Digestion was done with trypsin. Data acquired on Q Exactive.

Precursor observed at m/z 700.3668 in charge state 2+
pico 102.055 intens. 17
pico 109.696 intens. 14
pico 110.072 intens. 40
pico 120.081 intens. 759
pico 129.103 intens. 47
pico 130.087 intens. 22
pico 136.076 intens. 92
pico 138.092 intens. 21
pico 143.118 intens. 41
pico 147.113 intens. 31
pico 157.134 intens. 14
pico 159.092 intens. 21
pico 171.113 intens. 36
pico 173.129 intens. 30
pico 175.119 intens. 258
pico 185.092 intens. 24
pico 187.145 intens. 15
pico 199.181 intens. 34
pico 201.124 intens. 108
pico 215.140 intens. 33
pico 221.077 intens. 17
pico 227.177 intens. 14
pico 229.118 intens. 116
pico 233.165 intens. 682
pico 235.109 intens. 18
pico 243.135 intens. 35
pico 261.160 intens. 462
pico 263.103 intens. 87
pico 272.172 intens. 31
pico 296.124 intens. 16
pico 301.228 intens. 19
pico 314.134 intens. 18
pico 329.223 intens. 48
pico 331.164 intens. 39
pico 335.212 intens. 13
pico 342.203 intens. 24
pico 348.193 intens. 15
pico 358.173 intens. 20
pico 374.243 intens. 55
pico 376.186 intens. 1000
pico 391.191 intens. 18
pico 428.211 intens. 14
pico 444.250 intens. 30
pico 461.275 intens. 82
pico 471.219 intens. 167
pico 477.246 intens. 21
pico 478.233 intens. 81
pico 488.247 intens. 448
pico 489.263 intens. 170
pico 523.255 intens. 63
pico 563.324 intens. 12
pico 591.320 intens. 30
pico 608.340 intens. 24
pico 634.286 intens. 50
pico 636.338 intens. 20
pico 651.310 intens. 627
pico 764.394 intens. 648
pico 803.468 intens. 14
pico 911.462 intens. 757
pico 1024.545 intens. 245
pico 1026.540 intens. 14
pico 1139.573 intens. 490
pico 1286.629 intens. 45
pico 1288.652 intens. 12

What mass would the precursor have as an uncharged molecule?
From (m/z − 1.00728) × 2 we get 1398.719 Da.

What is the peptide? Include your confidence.
LFDLFLYPSER (confidence 0.99)

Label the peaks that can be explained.
175.119 y1, 391.191 y3, 488.247 y4, 651.310 y5, 764.394 y6, 911.462 y7, 1024.545 y8, 1139.573 y9, 261.160 b2, 376.186 b3, 636.338 b5, 471.219 y4-NH3, 634.286 y5-NH3, 358.173 b3-H2O, 233.165 a2, 348.193 a3, 608.340 a5, 185.092 int(PS), 201.124 int(DL-CO), 229.118 int(DL), 235.109 int(FD-CO), 263.103 int(FD), 296.124 int(PSE-H2O), 314.134 int(PSE), 374.243 int(LFL), 523.255 int(FDLF), 102.055 immonium E, 120.081 immonium F, 136.076 immonium Y

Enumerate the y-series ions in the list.
y1, y3, y4, y5, y6, y7, y8 and y9.

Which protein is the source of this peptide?
Octanoyltransferase LipM (lipM, P54511), residues 193 to 203.